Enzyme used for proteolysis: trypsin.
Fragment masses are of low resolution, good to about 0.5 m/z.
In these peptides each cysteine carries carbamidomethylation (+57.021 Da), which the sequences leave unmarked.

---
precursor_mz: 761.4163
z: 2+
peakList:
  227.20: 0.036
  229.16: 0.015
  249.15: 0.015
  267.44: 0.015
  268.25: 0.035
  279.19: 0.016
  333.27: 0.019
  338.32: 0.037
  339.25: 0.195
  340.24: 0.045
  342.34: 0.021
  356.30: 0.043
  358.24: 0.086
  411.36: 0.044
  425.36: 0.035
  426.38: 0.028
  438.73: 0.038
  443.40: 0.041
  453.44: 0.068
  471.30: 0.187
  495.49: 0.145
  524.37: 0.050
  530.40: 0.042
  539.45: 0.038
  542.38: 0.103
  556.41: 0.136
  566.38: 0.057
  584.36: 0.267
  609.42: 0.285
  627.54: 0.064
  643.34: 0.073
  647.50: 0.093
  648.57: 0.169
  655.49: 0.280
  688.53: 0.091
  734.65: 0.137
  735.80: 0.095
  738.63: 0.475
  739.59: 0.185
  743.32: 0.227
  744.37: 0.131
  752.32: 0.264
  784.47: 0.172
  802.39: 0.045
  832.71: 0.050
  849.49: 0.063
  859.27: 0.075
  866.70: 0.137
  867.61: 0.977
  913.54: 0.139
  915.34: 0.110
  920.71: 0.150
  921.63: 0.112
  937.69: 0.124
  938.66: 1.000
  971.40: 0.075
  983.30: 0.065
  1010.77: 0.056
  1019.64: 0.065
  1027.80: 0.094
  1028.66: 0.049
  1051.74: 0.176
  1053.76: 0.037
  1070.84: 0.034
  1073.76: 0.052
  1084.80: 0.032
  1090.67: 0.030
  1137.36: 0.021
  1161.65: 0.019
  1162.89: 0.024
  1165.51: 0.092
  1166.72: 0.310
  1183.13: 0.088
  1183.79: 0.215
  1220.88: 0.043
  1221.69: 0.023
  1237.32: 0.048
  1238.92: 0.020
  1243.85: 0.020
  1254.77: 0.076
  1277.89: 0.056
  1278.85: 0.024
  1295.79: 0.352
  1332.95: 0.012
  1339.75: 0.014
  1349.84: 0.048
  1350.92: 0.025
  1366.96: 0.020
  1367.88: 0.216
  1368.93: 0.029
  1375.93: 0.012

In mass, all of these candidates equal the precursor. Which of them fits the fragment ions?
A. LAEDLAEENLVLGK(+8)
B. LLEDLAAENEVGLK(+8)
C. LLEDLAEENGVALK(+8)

Candidate C: LLEDLAEENGVALK(+8). The matched b and y ions number 2 for A, 14 for B and 24 for C.

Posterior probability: 99%
Peak assignments: y9+ = 938.66 | y8+ = 867.61 | y7+ = 738.63 | y12+ = 1295.79 | y11+ = 1166.72 | y6+ = 609.42 | b6+ = 655.49 | b5+ = 584.36 | b13+ = 1367.88 | b11+ = 1183.79 | y3+ = 339.25 | b4+ = 471.30 | y7+ 13C = 739.59 | y10+ = 1051.74 | b7+ = 784.47 | y12++ = 648.57 | y9-H2O+ = 920.71 | y5+ = 495.49 | b8+ = 913.54 | a5+ = 556.41 | b12+ = 1254.77 | b4-H2O+ = 453.44 | a6+ = 627.54 | y8-H2O+ = 849.49 | b5-H2O+ = 566.38 | y12-H2O+ = 1277.89 | b13-H2O+ = 1349.84 | b3+ = 356.30 | a4+ = 443.40 | b3-H2O+ = 338.32 | b2+ = 227.20 | y2+ = 268.25 | b13+ 13C = 1368.93 | y12-H2O+ 13C = 1278.85